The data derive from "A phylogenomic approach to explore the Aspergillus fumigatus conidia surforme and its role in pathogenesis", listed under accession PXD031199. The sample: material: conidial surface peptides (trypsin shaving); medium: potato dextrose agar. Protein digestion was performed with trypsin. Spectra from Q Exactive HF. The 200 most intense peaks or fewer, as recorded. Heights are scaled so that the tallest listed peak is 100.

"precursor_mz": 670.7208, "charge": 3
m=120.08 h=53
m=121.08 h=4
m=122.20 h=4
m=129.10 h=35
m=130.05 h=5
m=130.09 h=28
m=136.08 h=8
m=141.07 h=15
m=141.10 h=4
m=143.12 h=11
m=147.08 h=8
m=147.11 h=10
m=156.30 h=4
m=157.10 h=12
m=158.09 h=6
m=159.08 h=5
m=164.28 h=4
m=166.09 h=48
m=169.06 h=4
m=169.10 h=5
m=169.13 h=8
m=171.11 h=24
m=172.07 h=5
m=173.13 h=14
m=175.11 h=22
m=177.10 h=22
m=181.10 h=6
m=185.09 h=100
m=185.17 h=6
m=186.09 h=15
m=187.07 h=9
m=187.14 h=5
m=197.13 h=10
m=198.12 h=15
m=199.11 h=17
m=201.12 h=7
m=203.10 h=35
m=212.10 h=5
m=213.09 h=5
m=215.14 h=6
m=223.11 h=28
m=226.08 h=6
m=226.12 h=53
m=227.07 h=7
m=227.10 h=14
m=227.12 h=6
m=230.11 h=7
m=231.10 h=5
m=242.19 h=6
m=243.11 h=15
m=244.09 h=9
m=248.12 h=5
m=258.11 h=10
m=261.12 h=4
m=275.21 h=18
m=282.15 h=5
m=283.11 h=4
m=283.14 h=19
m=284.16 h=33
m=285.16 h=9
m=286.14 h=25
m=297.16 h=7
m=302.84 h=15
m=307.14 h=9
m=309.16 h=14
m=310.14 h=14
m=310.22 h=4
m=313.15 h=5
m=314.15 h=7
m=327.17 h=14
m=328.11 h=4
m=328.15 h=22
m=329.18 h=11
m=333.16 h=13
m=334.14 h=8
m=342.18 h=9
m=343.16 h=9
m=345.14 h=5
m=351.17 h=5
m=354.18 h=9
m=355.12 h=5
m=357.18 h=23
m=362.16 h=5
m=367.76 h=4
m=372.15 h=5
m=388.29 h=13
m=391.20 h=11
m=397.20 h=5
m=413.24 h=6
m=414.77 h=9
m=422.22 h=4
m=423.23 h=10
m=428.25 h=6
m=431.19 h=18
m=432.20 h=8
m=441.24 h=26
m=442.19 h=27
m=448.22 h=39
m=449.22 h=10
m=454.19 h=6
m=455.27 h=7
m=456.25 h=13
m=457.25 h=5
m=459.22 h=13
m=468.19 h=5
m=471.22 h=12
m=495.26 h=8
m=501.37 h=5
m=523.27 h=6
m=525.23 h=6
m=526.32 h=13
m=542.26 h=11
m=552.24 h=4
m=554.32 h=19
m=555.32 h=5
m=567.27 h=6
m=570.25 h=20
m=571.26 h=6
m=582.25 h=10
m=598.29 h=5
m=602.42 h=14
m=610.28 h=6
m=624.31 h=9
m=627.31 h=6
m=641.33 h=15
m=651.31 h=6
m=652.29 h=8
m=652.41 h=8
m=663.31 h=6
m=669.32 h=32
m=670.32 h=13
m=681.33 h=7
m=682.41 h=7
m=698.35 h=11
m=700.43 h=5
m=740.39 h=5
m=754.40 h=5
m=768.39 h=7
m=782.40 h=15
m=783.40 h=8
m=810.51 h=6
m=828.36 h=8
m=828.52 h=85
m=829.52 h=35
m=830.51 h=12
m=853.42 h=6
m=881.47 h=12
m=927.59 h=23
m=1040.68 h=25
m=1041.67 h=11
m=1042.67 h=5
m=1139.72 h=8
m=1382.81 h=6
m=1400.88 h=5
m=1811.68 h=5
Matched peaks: 147.11 y1 +K, 275.21 y2 +K, 388.29 y3 +L, 501.37 y4 +L, 602.42 y5 +T, 828.52 y7 +PE, 414.77 y7++, 927.59 y8 +V, 1040.68 y9 +L, 1139.72 y10 +V, 1382.81 y12 +DQ, 203.10 b2 +TT, 129.10 y1-H2O, 130.09 y1-NH3, 810.51 y7-H2O, 185.09 b2-H2O, 284.16 b3-H2O, 175.11 a2, 309.16 PTQ-H2O internal, 310.14 PET-H2O internal, 327.17 PTQ internal, 328.15 PET internal, 343.16 DQV internal, 345.14 TQD internal, 372.15 QDQ internal, 441.24 PETL internal, 442.19 PTQD internal, 456.25 DQVL internal, 471.22 QDQV internal, 554.32 PETLL internal, 570.25 PTQDQ internal, 669.32 PTQDQV internal, 682.41 PETLLK internal, 457.25 DQVL internal isotope, 555.32 PETLL internal isotope, 571.26 PTQDQ internal isotope, 670.32 PTQDQV internal isotope, 829.52 y7 isotope, 830.51 y7 2nd isotope
Match: TTVPTQDQVLVPETLLKK
Est. probability: 99%
Calculated monoisotopic mass: 2009.1409 Da; Intensity explained: 41%; Backbone bonds with an ion: 11 of 17; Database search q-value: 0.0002; Neutral mass: 2009.141 Da; Specificity: one end was not made by the enzyme